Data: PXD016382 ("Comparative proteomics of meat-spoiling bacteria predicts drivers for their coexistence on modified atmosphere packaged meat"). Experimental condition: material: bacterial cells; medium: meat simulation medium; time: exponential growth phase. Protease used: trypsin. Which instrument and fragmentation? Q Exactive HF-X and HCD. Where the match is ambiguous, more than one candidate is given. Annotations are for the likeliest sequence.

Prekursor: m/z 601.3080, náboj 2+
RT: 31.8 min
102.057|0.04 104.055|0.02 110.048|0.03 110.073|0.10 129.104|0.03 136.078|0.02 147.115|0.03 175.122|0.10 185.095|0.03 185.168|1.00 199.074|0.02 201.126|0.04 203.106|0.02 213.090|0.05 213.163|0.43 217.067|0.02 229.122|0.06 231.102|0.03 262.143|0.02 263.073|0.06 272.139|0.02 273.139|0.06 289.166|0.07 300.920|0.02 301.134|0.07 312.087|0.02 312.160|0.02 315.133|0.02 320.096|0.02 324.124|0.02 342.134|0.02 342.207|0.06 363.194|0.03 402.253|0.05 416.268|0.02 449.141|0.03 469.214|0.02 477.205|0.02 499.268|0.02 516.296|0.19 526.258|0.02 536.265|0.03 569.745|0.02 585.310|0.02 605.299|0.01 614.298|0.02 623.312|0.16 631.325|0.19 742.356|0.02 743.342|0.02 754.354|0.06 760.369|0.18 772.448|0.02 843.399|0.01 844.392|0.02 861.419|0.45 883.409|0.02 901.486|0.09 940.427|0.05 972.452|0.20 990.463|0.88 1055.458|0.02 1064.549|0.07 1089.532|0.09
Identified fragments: 175.12 y1, 772.45 y7, 901.49 y8, 1064.55 y9, 301.13 b2, 614.30 b5, 742.36 b6, 273.14 a2, 102.06 immonium E, 110.07 immonium H, 136.08 immonium Y
Proposed sequence: HYEAIQVGER
Match confidence: highly likely, 90%
Elemental formula: C52H80N16O17 | Calculated mass: 1200.5887 Da | Precursor error: +10.6 ppm | Explained intensity: 11% | Bonds covered: 6 of 9 | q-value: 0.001 | Stretches of unproven order: A4-I5, V7-E9
Probable second peptide in the scan: LVETEDNLNR, charge 2, m/z 601.81; its peaks: 213.16 b2, 289.17 y2, 342.21 b3, 402.25 y3, 516.30 y4, 631.33 y5, 760.37 y6, 861.42 y7, 990.46 y8, 1089.53 y9